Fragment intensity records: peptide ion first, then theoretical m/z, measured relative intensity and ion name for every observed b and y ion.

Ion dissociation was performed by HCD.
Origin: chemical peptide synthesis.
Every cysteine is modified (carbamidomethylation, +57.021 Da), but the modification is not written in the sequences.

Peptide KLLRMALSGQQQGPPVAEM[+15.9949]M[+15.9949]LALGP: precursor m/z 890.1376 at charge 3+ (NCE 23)
(1277.171, 16) [b24 2+];
(1248.660, 42) [b23 2+];
(1192.118, 50) [b22 2+];
(1157.571, 16) [y22 2+];
(1156.600, 18) [b21 2+];
(1100.058, 26) [b20 2+];
(1026.540, 13) [b19 2+];
(852.983, 23) [b16 2+];
(677.885, 13) [b12 2+];
(357.213, 9) [y4];
(286.176, 24) [y3];
(173.092, 100) [y2];
(116.071, 57) [y1]

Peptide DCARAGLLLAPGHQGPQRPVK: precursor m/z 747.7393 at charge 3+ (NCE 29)
(1200.660, 21) [y11];
(1195.625, 10) [b12];
(1103.607, 7) [y10];
(1046.585, 5) [y9];
(1041.551, 62) [b10];
(970.514, 18) [b9];
(949.992, 6) [b18 2+];
(909.526, 29) [y8];
(871.941, 3) [b17 2+];
(870.007, 3) [y17 2+];
(857.430, 29) [b8];
(781.468, 54) [y7];
(759.386, 8) [b15 2+];
(744.346, 15) [b7];
(730.875, 22) [b14 2+];
(724.446, 14) [y6];
(692.894, 4) [y13 2+];
(666.846, 18) [b13 2+];
(636.352, 20) [y12 2+];
(600.833, 100) [y11 2+];
(552.307, 5) [y10 2+];
(523.796, 17) [y9 2+];
(521.279, 4) [b10 2+];
(503.203, 3) [b4];
(499.335, 2) [y4];
(485.761, 10) [b9 2+];
(455.267, 6) [y8 2+];
(429.219, 12) [b8 2+];
(372.677, 4) [b7 2+];
(343.234, 9) [y3];
(276.065, 3) [b2];
(147.113, 16) [y1]

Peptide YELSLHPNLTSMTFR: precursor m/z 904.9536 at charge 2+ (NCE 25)
(1316.678, 3) [y11];
(1203.594, 25) [y10];
(1067.552, 47) [b9];
(1066.535, 100) [y9];
(969.482, 3) [y8];
(855.439, 2) [y7];
(823.422, 3) [y14 2+];
(758.901, 22) [y13 2+];
(744.364, 14) [b13 2+];
(743.372, 46) [b6];
(742.355, 3) [y6];
(702.359, 10) [y12 2+];
(658.843, 3) [y11 2+];
(641.308, 4) [y5];
(606.313, 6) [b5];
(602.301, 21) [y10 2+];
(493.229, 7) [b4];
(406.197, 2) [b3];
(293.113, 13) [b2];
(175.119, 4) [y1]

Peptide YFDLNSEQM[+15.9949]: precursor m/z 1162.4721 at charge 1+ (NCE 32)
(869.368, 2) [b7];
(852.340, 2) [y7];
(740.325, 3) [b6];
(737.313, 2) [y6];
(653.293, 6) [b5];
(624.229, 7) [y5];
(539.250, 7) [b4];
(510.186, 12) [y4];
(426.166, 100) [b3];
(423.154, 4) [y3];
(311.139, 21) [b2];
(294.112, 34) [y2];
(166.053, 23) [y1]

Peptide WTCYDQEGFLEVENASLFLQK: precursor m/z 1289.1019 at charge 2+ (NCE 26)
(1966.976, 2) [y17];
(1851.949, 4) [y16];
(1723.890, 12) [y15];
(1657.684, 4) [b13];
(1594.848, 45) [y14];
(1537.826, 13) [y13];
(1528.641, 15) [b12];
(1429.573, 18) [b11];
(1390.758, 61) [y12];
(1300.530, 30) [b10];
(1277.674, 89) [y11];
(1196.062, 7) [y20 2+];
(1187.446, 29) [b9];
(1148.631, 84) [y10];
(1145.538, 36) [y19 2+];
(1049.563, 100) [y9];
(1040.378, 11) [b8];
(983.356, 52) [b7];
(926.478, 2) [y16 2+];
(920.520, 56) [y8];
(854.314, 28) [b6];
(806.477, 27) [y7];
(735.440, 65) [y6];
(726.255, 46) [b5];
(648.408, 32) [y5];
(611.228, 15) [b4];
(535.324, 84) [y4];
(448.165, 25) [b3];
(388.255, 68) [y3];
(288.134, 7) [b2];
(275.171, 39) [y2];
(147.113, 9) [y1]

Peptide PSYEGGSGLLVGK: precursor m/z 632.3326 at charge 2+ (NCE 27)
(1166.605, 51) [y12];
(1117.552, 3) [b12];
(1079.573, 62) [y11];
(1060.531, 18) [b11];
(961.463, 20) [b10];
(916.510, 54) [y10];
(848.378, 14) [b9];
(787.467, 96) [y9];
(735.294, 4) [b8];
(730.446, 21) [y8];
(678.273, 3) [b7];
(673.424, 12) [y7];
(591.241, 3) [b6];
(586.392, 12) [y6];
(583.806, 4) [y12 2+];
(540.290, 15) [y11 2+];
(534.219, 6) [b5];
(529.371, 2) [y5];
(477.198, 58) [b4];
(416.287, 20) [y4];
(348.155, 35) [b3];
(303.203, 46) [y3];
(204.134, 96) [y2];
(185.092, 100) [b2];
(147.113, 18) [y1]

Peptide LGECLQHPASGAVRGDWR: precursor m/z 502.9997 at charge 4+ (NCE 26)
(948.450, 1) [y17 2+];
(855.418, 2) [y15 2+];
(838.388, 2) [b7];
(775.403, 3) [y14 2+];
(718.861, 7) [y13 2+];
(701.329, 1) [b6];
(654.831, 14) [y12 2+];
(632.636, 100) [y17 3+];
(613.629, 21) [y16 3+];
(586.302, 29) [y11 2+];
(570.615, 23) [y15 3+];
(550.267, 4) [b16 3+];
(537.776, 2) [y10 2+];
(517.271, 6) [y14 3+];
(503.742, 5) [b9 2+];
(502.257, 3) [y9 2+];
(479.576, 2) [y13 3+];
(460.186, 2) [b4];
(458.741, 1) [y8 2+];
(436.890, 6) [y12 3+];
(419.697, 2) [b7 2+];
(391.204, 9) [y11 3+];
(361.198, 30) [y2];
(345.178, 1) [y5 2+];
(300.155, 2) [b3];
(171.113, 8) [b2]

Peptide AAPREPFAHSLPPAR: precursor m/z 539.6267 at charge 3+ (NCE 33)
(1177.611, 2) [b11];
(848.474, 2) [y8];
(840.436, 68) [b8];
(777.437, 11) [y7];
(769.399, 17) [b7];
(737.899, 17) [y13 2+];
(640.378, 78) [y6];
(589.309, 10) [b11 2+];
(553.346, 31) [y5];
(546.801, 2) [y10 2+];
(532.767, 26) [b10 2+];
(525.278, 12) [b5];
(498.275, 6) [y9 2+];
(489.251, 24) [b9 2+];
(440.262, 100) [y4];
(389.222, 14) [y7 2+];
(385.203, 2) [b7 2+];
(343.209, 9) [y3];
(240.134, 2) [b3];
(220.634, 5) [y4 2+];
(175.119, 24) [y1];
(143.081, 5) [b2]

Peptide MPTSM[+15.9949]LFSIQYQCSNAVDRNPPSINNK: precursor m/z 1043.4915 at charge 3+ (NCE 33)
(1603.695, 19) [b13];
(1324.697, 20) [y12];
(1154.591, 33) [y10];
(1039.564, 43) [y9];
(843.405, 23) [y15 2+];
(769.420, 100) [y7];
(677.300, 19) [b6];
(672.367, 34) [y6];
(564.216, 32) [b5];
(488.283, 21) [y4];
(375.199, 36) [y3];
(330.148, 67) [b3];
(261.156, 55) [y2];
(229.101, 25) [b2];
(147.113, 20) [y1]